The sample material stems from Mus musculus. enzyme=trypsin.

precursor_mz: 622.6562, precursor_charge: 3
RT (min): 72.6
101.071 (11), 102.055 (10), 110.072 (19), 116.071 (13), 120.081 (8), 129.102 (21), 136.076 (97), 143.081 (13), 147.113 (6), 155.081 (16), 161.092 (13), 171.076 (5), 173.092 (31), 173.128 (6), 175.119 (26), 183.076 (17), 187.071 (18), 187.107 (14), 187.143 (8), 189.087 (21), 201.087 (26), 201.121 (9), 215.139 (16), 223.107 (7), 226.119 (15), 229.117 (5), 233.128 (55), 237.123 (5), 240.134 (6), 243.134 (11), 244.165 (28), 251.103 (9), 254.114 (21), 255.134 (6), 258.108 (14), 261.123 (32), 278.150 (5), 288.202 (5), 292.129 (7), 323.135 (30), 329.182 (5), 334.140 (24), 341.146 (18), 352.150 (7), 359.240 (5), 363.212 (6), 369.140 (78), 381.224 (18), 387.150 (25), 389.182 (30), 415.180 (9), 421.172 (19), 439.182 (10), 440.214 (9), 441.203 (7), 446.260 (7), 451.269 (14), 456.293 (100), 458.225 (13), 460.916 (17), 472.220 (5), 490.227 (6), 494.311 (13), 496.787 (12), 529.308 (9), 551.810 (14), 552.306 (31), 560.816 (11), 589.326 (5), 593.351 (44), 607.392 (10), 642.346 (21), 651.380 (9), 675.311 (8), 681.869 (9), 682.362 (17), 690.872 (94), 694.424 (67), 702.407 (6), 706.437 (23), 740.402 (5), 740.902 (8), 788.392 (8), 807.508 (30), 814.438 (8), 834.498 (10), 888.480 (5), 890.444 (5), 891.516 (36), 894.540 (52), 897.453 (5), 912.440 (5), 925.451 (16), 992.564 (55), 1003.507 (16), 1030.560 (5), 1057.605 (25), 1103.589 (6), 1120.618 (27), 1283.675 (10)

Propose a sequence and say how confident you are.
- EAADVPYQTGQLHPAIR (high)

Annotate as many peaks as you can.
[(101.071, "imm Q"), (102.055, "a1"), (110.072, "imm H"), (136.076, "imm Y"), (143.081, "internal AA"), (173.092, "a2"), (175.119, "y1"), (183.076, "b2-H2O"), (187.071, "internal AD"), (201.087, "b2"), (233.128, "internal PY-CO"), (254.114, "b3-H2O"), (258.108, "internal AAD"), (261.123, "internal PY"), (288.202, "y2"), (292.129, "internal YQ"), (359.240, "y3"), (369.140, "b4-H2O"), (387.150, "b4"), (389.182, "internal PYQ"), (446.260, "y8++"), (456.293, "y4"), (490.227, "internal PYQT"), (496.787, "y9++"), (551.810, "y10-H2O++"), (552.306, "y10-NH3++"), (560.816, "y10++"), (593.351, "y5"), (642.346, "y11++"), (675.311, "internal PYQTGQ"), (681.869, "y12-H2O++"), (682.362, "y12-NH3++"), (690.872, "y12++"), (706.437, "y6"), (740.402, "y13++"), (740.902, "y13++ M+1"), (834.498, "y7"), (891.516, "y8"), (992.564, "y9"), (1103.589, "y10-NH3"), (1120.618, "y10"), (1283.675, "y11")]
Probable co-eluting peptide: STYSISIIHPK, 2+, precursor 623.35. Ions: y1 147.113, b2 189.087, y2 244.165, b3 352.150, y3 381.224, b4 439.182, y4 494.311, y5 607.392, y6 694.424, y7 807.508, y8 894.540, y9 1057.605